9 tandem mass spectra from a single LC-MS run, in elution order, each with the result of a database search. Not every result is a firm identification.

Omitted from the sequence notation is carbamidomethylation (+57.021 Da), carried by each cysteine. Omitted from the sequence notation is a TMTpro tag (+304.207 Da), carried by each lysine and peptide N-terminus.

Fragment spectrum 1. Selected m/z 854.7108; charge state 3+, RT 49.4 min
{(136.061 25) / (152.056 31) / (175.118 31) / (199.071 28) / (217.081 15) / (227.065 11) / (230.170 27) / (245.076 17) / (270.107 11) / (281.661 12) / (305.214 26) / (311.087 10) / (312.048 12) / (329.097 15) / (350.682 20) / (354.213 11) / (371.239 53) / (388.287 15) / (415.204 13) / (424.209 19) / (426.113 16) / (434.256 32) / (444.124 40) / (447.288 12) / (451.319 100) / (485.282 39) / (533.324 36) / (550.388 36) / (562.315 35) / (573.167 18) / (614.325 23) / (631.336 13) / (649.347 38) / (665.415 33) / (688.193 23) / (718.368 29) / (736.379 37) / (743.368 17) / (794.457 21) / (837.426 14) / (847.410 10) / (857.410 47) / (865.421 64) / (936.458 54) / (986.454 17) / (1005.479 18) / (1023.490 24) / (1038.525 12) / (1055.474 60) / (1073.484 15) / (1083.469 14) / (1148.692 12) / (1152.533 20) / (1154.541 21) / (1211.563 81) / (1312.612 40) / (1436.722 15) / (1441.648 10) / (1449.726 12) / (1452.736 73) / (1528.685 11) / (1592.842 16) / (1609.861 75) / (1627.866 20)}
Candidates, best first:
1. EQSSEASETGVS[Phospho]ENEENPVR | 0.99
PTMs: phosphorylation on S12
Molecular formula: C93[13C]7H162N27[15N]2O47P
Protein match: Sister chromatid cohesion protein PDS5 homolog A (Pds5a, Q6A026)
Taxon: Mus musculus
Identified fragments: {"y11-H3PO4": 1211.56, "b5": 865.42, "y9-H3PO4": 1055.47, "b6": 936.46, "y3": 371.24, "y7": 857.41, "y12-H3PO4": 1312.61, "y4": 485.28, "b3": 649.35, "b4": 736.38, "b2": 562.32, "b1": 434.26, "y1": 175.12, "b4-H2O": 718.37, "int(SE-H2O)": 199.07, "tag ion": 305.21, "b7": 1023.49, "y5": 614.33, "y10-H3PO4": 1154.54, "b8": 1152.53, "b7-H2O": 1005.48, "y8": 986.45, "y6": 743.37, "int(SE)": 217.08, "a5": 837.43, "b3-H2O": 631.34, "y3-NH3": 354.21, "y14-H3PO4": 1528.69, "y13-H3PO4": 1441.65, "b5-H2O": 847.41}

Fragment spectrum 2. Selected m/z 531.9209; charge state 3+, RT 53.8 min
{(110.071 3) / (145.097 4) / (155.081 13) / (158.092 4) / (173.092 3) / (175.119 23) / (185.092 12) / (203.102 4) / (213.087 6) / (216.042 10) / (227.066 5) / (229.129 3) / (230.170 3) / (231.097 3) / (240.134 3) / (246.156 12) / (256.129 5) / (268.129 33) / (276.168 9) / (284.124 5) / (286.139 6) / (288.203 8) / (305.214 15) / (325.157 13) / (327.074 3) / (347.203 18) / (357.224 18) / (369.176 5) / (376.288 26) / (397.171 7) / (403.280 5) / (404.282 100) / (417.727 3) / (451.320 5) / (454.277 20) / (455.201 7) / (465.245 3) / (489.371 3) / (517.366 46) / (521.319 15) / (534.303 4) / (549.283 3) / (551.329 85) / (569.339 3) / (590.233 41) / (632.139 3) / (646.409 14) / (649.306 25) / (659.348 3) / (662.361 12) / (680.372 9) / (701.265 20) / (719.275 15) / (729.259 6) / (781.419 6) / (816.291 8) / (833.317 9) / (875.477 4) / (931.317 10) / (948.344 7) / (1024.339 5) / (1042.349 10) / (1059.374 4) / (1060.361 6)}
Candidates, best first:
1. VIEDNEY[Phospho]TAR | 0.99
PTMs: phosphorylation on Y7
Molecular formula: C59[13C]7H106N15[15N]2O26P
Protein match: Tyrosine-protein kinase Lyn (Lyn, P25911)
Taxon: Mus musculus
Identified fragments: {"b1": 404.28, "b2": 517.37, "y4": 590.23, "a1": 376.29, "y1": 175.12, "y5-H2O": 701.27, "y3": 347.20, "tag ion": 305.21, "y5": 719.28, "b3": 646.41, "int(TA-H2O)": 155.08, "y2": 246.16, "imm Y(ph)": 216.04, "y7-NH3": 931.32, "y6": 833.32, "y6-NH3": 816.29, "y7": 948.34, "y8-NH3": 1060.36, "b5": 875.48, "int(TA-CO)": 145.10, "y1-NH3": 158.09, "y8-H2O": 1059.37, "a2": 489.37, "int(TA)": 173.09, "y2-NH3": 229.13}

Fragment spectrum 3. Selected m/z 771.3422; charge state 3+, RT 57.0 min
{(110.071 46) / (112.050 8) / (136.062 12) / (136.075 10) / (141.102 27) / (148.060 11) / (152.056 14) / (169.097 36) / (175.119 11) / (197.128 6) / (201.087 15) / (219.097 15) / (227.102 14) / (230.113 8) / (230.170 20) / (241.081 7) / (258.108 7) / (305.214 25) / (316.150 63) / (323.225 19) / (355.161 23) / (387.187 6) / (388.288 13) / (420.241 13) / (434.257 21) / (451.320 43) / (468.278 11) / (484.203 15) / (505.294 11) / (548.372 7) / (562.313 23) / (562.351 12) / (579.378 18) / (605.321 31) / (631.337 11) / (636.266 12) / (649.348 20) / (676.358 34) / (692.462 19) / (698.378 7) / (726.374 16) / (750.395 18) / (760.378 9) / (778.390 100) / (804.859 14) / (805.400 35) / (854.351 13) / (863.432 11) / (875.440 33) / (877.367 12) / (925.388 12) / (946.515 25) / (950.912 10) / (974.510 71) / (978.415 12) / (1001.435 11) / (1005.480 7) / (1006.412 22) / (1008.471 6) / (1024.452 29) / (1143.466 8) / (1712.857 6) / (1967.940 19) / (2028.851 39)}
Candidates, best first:
1. EAGSEPVPEQES[Phospho]TEAAPAE | 0.70
2. EAGSEPVPEQEST[Phospho]EAAPAE | 0.30
Protein match: Pre-mRNA 3'-end-processing factor FIP1 (Fip1l1, Q9D824)
Taxon: Mus musculus
Identified fragments for the leading candidate: {"b5": 778.39, "b7": 974.51, "y3": 316.15, "b6": 875.44, "a7": 946.52, "tag ion": 305.21, "int(PEQ)": 355.16, "b3": 562.31, "b1": 434.26, "b4": 649.35, "a5": 750.40, "y2-H2O": 201.09, "int(PEQE)": 484.20, "y2": 219.10, "b4-H2O": 631.34, "b2": 505.29, "y1": 148.06, "b5-H2O": 760.38, "y4": 387.19}

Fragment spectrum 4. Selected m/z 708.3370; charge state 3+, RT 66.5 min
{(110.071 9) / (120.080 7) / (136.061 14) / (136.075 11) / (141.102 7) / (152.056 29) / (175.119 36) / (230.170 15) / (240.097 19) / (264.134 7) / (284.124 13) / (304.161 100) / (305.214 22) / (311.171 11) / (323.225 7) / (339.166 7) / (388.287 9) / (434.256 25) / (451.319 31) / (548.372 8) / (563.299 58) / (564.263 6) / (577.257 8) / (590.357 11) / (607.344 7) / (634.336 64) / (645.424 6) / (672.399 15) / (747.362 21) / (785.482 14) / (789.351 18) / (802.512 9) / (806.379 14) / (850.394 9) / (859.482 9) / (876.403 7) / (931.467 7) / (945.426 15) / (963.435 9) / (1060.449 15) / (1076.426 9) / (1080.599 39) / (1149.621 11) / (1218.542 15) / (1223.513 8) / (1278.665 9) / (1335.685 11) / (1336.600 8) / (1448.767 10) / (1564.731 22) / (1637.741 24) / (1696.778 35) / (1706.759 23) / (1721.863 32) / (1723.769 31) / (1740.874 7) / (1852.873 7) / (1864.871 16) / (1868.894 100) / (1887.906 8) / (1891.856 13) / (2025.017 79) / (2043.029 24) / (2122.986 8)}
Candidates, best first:
1. REVLYDS[Phospho]EGLSADER | 0.99
PTMs: phosphorylation on S7
Molecular formula: C80[13C]7H141N22[15N]2O35P
Protein match: Splicing factor, arginine/serine-rich 19 (Scaf1, Q5U4C3)
Taxon: Mus musculus
Identified fragments: {"y2": 304.16, "b6": 1080.60, "y1": 175.12, "b13-H3PO4": 1721.86, "tag ion": 305.21, "y7": 747.36, "b3-NH3": 672.40, "y10-H3PO4": 1060.45, "y9-H3PO4": 945.43, "b4-NH3": 785.48, "imm Y": 136.08, "b9-H3PO4": 1335.69, "b7-H3PO4": 1149.62, "b2": 590.36, "b10-H3PO4": 1448.77, "b8-H3PO4": 1278.67, "b4": 802.51, "parent": 2122.99, "y11-H3PO4": 1223.51, "y5": 577.26, "y12-H3PO4": 1336.60, "y8": 876.40}

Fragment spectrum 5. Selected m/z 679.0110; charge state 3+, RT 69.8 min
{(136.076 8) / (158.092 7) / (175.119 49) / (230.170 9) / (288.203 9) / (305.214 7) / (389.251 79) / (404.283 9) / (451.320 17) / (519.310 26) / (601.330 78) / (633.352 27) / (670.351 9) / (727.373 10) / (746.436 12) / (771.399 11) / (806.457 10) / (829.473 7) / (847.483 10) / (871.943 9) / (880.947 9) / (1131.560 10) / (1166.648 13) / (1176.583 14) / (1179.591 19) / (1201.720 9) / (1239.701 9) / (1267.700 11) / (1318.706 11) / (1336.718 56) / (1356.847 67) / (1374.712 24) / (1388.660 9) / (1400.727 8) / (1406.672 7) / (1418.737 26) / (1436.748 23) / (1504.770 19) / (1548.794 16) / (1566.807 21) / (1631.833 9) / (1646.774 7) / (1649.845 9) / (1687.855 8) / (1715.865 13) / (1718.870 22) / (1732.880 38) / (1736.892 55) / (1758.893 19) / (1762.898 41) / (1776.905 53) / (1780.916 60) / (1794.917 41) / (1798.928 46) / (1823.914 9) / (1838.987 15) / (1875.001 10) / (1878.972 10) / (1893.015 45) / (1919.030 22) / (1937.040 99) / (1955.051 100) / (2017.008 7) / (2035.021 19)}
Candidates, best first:
1. VDNLTYRTS[Phospho]PDTLR | 0.98
PTMs: phosphorylation on S9
Molecular formula: C78[13C]7H141N22[15N]2O31P
Protein match: Serine/arginine-rich splicing factor 2 (Srsf2, Q62093)
Taxon: Mus musculus
Identified fragments: {"y3": 389.25, "y5": 601.33, "b9-H3PO4": 1336.72, "y1": 175.12, "b3": 633.35, "y12-H3PO4": 1418.74, "b2": 519.31, "parent": 2035.02, "b11-H3PO4": 1548.79, "b7": 1166.65, "b4": 746.44, "y7-H3PO4": 771.40, "b8": 1267.70, "b5": 847.48, "b1": 404.28, "y6-H3PO4": 670.35, "a8": 1239.70, "b12-H3PO4": 1649.85, "y2": 288.20, "imm Y": 136.08, "tag ion": 305.21, "y1-NH3": 158.09, "b11": 1646.77, "b5-H2O": 829.47}

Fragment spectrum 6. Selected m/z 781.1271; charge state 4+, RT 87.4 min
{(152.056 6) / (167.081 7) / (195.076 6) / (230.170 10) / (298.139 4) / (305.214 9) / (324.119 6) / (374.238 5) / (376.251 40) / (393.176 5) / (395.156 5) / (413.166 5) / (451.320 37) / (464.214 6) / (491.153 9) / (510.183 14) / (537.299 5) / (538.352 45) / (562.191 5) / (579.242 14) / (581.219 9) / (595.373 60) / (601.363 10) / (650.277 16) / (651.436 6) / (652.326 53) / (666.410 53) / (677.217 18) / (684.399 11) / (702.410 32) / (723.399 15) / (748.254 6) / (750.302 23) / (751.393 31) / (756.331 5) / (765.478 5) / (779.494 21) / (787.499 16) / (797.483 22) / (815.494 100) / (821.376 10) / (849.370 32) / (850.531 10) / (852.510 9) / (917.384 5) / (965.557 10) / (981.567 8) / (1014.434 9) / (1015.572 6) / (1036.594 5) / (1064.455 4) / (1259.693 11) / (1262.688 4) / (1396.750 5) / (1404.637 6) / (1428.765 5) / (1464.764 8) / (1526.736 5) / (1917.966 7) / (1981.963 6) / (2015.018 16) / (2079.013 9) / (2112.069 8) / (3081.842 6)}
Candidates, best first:
1. S[Phospho]YDVPPPPM[Oxidation]EPDHPFYSNISK | 0.99
PTMs: phosphorylation on S1 and oxidation on M9
Molecular formula: C127[13C]14H208N27[15N]4O44PS
Protein match: Phosphoglycerate mutase 1 (Pgam1, Q9DBJ1)
Taxon: Mus musculus
Identified fragments: {"b3-H3PO4": 652.33, "y2": 538.35, "y1": 451.32, "b4": 849.37, "b4-H3PO4": 751.39, "b3": 750.30, "y15-CH4SO": 2015.02, "y8": 1259.69, "a4": 821.38, "tag ion": 305.21, "y5": 852.51, "y15": 2079.01, "y16-CH4SO": 2112.07, "y14-CH4SO": 1917.97, "y6": 1015.57, "y14": 1981.96, "y3": 651.44, "y4": 765.48, "b2-H3PO4": 537.30, "y4-H2O(2+)": 374.24, "y9": 1396.75}

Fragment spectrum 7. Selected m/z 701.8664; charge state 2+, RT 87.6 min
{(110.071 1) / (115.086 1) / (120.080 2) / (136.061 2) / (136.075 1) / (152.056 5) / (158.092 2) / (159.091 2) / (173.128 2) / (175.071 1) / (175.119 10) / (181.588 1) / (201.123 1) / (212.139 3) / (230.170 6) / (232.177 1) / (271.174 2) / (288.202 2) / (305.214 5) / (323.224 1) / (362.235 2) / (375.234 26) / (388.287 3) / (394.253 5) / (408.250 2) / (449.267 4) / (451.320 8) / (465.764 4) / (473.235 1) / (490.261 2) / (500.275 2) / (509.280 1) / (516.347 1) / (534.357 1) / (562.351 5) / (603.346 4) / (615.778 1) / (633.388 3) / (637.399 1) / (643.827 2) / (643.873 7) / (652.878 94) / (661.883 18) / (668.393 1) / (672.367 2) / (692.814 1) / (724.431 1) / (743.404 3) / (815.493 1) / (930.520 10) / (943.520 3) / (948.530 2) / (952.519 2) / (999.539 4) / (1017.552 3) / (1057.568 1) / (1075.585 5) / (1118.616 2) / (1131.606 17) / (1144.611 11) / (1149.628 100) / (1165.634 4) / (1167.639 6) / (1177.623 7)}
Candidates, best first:
1. GSLAS[Phospho]LDSLR | 0.99
PTMs: phosphorylation on S5
Molecular formula: C50[13C]7H101N14[15N]2O22P
Identified fragments: {"parent-H3PO4(2+)": 652.88, "y3": 375.23, "y1": 175.12, "b7-H3PO4": 930.52, "b3": 562.35, "tag ion": 305.21, "y5": 603.35, "b2": 449.27, "b4": 633.39, "b8-H3PO4": 1017.55, "y7-H3PO4": 743.40, "y9-H3PO4": 943.52, "y4": 490.26, "b1": 362.24, "y2": 288.20, "y2-NH3": 271.17, "y1-NH3": 158.09, "int(SL-CO)": 173.13, "y6-H3PO4": 672.37, "int(SL)": 201.12, "b6-H3PO4": 815.49, "y4-NH3": 473.24, "a3": 534.36}

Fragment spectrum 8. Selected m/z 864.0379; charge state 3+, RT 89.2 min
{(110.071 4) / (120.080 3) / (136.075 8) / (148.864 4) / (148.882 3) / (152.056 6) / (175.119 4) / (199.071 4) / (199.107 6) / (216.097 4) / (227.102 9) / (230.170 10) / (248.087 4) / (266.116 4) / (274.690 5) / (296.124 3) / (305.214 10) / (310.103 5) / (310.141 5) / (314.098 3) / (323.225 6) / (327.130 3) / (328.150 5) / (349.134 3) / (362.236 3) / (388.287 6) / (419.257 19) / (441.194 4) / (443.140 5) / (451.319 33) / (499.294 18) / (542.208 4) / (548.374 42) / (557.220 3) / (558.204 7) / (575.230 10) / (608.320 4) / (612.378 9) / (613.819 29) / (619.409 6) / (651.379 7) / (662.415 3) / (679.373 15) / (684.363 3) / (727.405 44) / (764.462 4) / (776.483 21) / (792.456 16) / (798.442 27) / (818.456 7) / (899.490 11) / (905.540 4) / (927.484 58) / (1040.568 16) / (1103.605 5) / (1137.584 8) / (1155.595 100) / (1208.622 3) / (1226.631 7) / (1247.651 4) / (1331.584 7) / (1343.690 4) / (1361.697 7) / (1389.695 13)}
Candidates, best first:
1. GHLDAELDAYMAQT[Phospho]DPETND | 0.98
PTMs: phosphorylation on T14
Molecular formula: C99[13C]7H162N25[15N]2O44PS
Protein match: Chromatin target of PRMT1 protein (Chtop, Q9CY57)
Taxon: Mus musculus
Identified fragments: {"b8": 1155.60, "b6": 927.48, "b4": 727.41, "b9(2+)": 613.82, "b5": 798.44, "b2": 499.29, "b7": 1040.57, "b10": 1389.70, "a6": 899.49, "tag ion": 305.21, "y5": 575.23, "b3": 612.38, "int(PE)": 227.10, "b8-H2O": 1137.58, "imm Y": 136.08, "b9": 1226.63, "a10": 1361.70, "y5-NH3": 558.20, "int(PE-CO)": 199.11, "int(PET-H2O)": 310.14, "int(PET)": 328.15, "y2": 248.09, "int(TN)": 216.10, "imm H": 110.07, "y3": 349.13, "y5-H2O": 557.22, "b9-H2O": 1208.62, "b1": 362.24}

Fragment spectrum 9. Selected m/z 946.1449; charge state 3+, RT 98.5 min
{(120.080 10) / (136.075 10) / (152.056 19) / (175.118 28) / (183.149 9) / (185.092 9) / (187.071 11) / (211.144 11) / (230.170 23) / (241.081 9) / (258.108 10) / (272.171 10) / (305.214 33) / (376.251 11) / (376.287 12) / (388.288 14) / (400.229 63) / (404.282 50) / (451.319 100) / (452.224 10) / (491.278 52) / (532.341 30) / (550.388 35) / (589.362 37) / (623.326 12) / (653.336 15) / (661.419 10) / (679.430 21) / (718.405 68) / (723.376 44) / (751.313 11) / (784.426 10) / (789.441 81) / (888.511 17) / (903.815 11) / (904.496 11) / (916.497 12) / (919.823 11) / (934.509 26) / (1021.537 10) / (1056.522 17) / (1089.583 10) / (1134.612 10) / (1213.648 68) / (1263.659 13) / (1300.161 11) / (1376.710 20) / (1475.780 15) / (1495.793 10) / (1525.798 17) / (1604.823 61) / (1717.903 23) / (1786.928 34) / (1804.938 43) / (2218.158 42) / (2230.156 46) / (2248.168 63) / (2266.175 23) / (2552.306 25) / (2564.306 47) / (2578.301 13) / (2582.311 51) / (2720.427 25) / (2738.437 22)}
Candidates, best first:
1. ADGPRPSLDYVELSPLAPSS[Phospho]PQR | 0.90
2. ADGPRPSLDYVELSPLAPS[Phospho]SPQR | 0.10
PTMs: phosphorylation on S20
Molecular formula: C115[13C]7H196N31[15N]2O42P
Protein match: TRIO and F-actin-binding protein (Triobp, Q99KW3)
Taxon: Mus musculus
Identified fragments for the leading candidate: {"b9": 1213.65, "y21-H3PO4": 2248.17, "y3": 400.23, "b12": 1604.82, "b2": 491.28, "b14": 1804.94, "b14-H2O": 1786.93, "tag ion": 305.21, "y1": 175.12, "y9-H3PO4": 934.51, "b13": 1717.90, "b10": 1376.71, "y14-H3PO4": 1525.80, "b11": 1475.78, "y6-H3PO4": 653.34, "y12-H3PO4": 1263.66, "b1": 376.25, "y6": 751.31, "imm Y": 136.08, "b5-NH3": 784.43, "y10-H3PO4": 1021.54}

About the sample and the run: Species: Mus musculus. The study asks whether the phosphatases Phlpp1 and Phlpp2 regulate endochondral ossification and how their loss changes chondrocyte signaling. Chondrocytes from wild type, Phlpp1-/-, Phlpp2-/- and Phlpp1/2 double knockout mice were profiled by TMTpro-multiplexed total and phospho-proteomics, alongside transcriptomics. Recorded for this sample: material: chondrocytes; extract: phosphopeptide enriched (Fe-NTA); fraction: 07. The proteins underwent trypsin digestion. Data acquired on Orbitrap Fusion Lumos.